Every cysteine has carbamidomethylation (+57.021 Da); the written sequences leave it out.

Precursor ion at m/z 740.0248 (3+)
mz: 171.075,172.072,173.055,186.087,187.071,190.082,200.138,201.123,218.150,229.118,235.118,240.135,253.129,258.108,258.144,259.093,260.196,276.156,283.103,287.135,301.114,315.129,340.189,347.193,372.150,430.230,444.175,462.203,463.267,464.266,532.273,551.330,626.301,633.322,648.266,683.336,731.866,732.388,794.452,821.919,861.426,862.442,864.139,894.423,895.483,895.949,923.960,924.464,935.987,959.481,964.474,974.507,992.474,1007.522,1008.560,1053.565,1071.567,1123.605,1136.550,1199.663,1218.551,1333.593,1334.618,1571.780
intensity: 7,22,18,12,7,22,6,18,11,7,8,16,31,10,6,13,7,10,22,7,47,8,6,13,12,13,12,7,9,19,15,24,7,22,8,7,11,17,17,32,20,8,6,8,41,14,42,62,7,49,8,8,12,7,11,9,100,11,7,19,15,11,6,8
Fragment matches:
| m/z | ion |
|---|---|
| 276.16 | y2 |
| 347.19 | y3 |
| 532.27 | y5 |
| 633.32 | y6 |
| 732.39 | y7 |
| 861.43 | y8 |
| 974.51 | y9 |
| 1071.57 | y10 |
| 1199.66 | y11 |
| 821.92 | y15++ |
| 923.96 | y17++ |
| 959.48 | y18++ |
| 173.06 | b2 |
| 301.11 | b3 |
| 372.15 | b4 |
| 258.14 | y2-H2O |
| 1053.57 | y10-H2O |
| 283.10 | b3-H2O |
| 186.09 | int. GQ |
| 187.07 | int. GE |
| 201.12 | int. VT |
| 229.12 | int. EV |
| 258.11 | int. EQ |
| 287.14 | int. TGQ |
| 315.13 | int. GEQ |
| 340.19 | int. PLE |
| 444.18 | int. GEQE |
| 924.46 | y17++ isotope |
Match: DGQAGFGEQEKPLEVTGQAEK
Match confidence: firm, 99%
PTMs: none; Monoisotopic mass: 2217.0550 Da; Precursor mass error: -1.1 ppm; Share of listed intensity explained: 58%; Cleavages seen: 13 of 20; Species: Homo sapiens; Observed mass: 2217.053 Da; Order not fixed by the main ion series: D1-G2, G5-F6, G7-E10, G17-Q18, E20-K21

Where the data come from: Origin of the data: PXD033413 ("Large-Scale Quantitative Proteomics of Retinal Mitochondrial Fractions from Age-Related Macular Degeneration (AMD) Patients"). The sample originates from Homo sapiens. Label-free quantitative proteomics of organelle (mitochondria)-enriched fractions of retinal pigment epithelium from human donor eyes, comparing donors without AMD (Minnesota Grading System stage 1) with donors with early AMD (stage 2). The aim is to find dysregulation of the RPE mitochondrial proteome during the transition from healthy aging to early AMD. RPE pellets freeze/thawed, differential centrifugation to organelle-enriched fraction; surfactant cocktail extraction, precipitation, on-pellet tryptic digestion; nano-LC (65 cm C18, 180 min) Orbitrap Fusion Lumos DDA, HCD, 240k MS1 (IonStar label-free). Sample details: material: retinal pigment epithelium, organelle-enriched fraction; clinical group: early AMD (Minnesota Grading System stage 2). Enzymatic digestion was performed using trypsin. Acquisition was done on Orbitrap Fusion Lumos.